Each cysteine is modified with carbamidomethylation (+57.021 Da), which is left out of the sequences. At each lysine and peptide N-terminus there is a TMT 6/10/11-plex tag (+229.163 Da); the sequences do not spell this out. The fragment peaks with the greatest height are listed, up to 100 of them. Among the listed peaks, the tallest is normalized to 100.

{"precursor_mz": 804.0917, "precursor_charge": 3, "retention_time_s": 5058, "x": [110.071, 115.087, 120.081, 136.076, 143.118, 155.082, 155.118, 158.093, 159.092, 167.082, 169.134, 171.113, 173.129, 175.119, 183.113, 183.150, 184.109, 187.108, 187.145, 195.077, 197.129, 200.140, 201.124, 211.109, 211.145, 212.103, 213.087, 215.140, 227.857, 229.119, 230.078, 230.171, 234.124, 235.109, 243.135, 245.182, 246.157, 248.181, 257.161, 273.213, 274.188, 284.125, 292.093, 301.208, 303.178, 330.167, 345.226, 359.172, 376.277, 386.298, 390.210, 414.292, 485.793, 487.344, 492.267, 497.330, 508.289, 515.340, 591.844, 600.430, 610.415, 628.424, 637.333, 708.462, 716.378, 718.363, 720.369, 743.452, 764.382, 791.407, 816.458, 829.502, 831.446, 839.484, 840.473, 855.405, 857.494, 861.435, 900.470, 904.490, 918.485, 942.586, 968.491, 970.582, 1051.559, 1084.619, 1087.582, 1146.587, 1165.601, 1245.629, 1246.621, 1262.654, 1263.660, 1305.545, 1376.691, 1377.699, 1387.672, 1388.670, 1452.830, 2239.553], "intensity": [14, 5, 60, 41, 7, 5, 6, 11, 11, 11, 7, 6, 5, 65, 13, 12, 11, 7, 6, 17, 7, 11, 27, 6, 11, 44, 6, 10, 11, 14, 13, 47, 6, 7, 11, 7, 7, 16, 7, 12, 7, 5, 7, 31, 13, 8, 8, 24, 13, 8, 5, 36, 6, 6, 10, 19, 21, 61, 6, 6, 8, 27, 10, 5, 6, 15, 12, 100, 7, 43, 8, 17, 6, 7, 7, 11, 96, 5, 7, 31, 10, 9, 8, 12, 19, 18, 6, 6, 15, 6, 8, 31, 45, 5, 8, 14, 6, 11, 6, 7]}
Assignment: ALTLDNINPNFIAM[Oxidation]EYAVR - 99%
Mods: oxidation on M14
Precursor error: -1.3 ppm
Backbone bonds with an ion: 15 of 18
From protein: alanine transaminase (Alat, Q9VYD9)
Protein's organism: Drosophila melanogaster
Order not fixed by the main ion series: P9-F11, A13-M14
Annotated peaks:
743.452	b5
857.494	b6
175.119	y1
515.340	b3
120.081	immonium F
230.171	tag ion
1263.660	y11-CH4SO M+1
212.103	internal-NP
791.407	y7-CH4SO
136.076	immonium Y
414.292	b2
1262.654	y11-CH4SO
904.490	y8-CH4SO
301.208	b1
628.424	b4
201.124	internal-LD-CO
359.172	internal-PNF
508.289	y4
497.330	b3-H2O
1051.559	y9-CH4SO
1084.619	b8
829.502	a6
1165.601	y10-CH4SO
229.119	internal-LD
1377.699	y12-CH4SO M+1
230.078	internal-DN
273.213	a1
970.582	b7
720.369	y6-CH4SO
855.405	y7
158.093	y1-NH3
184.109	internal-NP-CO
637.333	y5
215.140	internal-LT
942.586	a7
1376.691	y12-CH4SO
330.167	internal-TLD
345.226	y3
610.415	b4-H2O
968.491	y8
386.298	a2
143.118	internal-AV-CO
257.161	y2-NH3
274.188	y2
235.109	internal-YA
197.129	internal-LT-H2O
839.484	b6-H2O
840.473	b6-NH3
487.344	a3
187.145	internal-LT-CO
171.113	internal-AV
600.430	a4

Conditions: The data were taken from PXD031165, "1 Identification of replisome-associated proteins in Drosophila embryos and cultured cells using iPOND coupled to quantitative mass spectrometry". Sampled organism(s): Drosophila melanogaster. The sample: extract: iPOND streptavidin pull-down of EdU-labelled nascent chromatin; multiplexed conditions: EdU pulse and thymidine chase replicates. The sample was digested using trypsin. Fragmented by HCD.